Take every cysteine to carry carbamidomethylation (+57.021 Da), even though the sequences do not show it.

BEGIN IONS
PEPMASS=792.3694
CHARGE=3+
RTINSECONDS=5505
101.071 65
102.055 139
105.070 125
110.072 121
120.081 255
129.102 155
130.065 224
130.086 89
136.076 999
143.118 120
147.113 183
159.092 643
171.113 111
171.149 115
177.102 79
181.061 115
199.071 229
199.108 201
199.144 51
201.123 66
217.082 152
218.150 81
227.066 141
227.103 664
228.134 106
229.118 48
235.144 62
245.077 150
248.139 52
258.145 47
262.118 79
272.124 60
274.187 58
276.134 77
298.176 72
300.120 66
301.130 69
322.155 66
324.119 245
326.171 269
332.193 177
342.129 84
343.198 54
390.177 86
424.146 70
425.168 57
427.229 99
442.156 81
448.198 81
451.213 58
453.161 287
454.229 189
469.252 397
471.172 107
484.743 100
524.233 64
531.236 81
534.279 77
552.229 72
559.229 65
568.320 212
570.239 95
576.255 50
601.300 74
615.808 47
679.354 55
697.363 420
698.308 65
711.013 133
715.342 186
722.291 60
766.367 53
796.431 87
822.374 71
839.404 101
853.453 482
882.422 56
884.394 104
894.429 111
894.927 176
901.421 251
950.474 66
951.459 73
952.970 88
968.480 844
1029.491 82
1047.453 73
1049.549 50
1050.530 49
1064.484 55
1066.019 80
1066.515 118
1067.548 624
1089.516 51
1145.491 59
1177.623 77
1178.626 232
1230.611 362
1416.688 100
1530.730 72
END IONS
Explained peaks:
101.071,imm Q
102.055,a1
110.072,imm H
120.081,imm F
129.102,y1-H2O
130.086,y1-NH3
136.076,imm Y
147.113,y1
159.092,imm W
199.108,int(PE-CO)
201.123,y2-NH3
217.082,a2
218.150,y2
227.066,b2-H2O
227.103,int(PE)
228.134,int(VQ)
229.118,int(EV)
245.077,b2
248.139,int(QF-CO)
262.118,int(FN)
272.124,int(VDG)
276.134,int(QF)
301.130,int(NW)
324.119,b3-H2O
326.171,int(PEV)
332.193,y3
342.129,b3
390.177,int(QFN)
427.229,y8^2
448.198,int(FNW)
453.161,b4-H2O
454.229,int(PEVQ)
469.252,y4
471.172,b4
484.743,y9^2
534.279,y10^2
552.229,b5-H2O
568.320,y5
570.239,b5
576.255,int(QFNW)
601.300,int(PEVQF)
615.808,y11^2
679.354,y6-H2O
697.363,y6
711.013,y18^3
715.342,int(PEVQFN)
796.431,y7
839.404,y14^2
853.453,y8
894.429,y15-H2O^2
894.927,y15-NH3^2
950.474,y9-H2O
951.459,y9-NH3
952.970,y16^2
968.480,y9
1050.530,y10-NH3
1066.019,y18^2
1066.515,y18^2 iso1
1067.548,y10
1145.491,b9
1230.611,y11
1416.688,y12
1530.730,y13
Proposed sequence: EDPEVQFNWYVDGVEVHNAK
Chance of being right: 99%
Modifications: none
Molecular formula: C107H151N27O35
Calculated mass: 2374.0866 Da
Residues whose order the peaks leave open: E1-D2

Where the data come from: This sample is of Homo sapiens origin. Peptide fragmentation: HCD.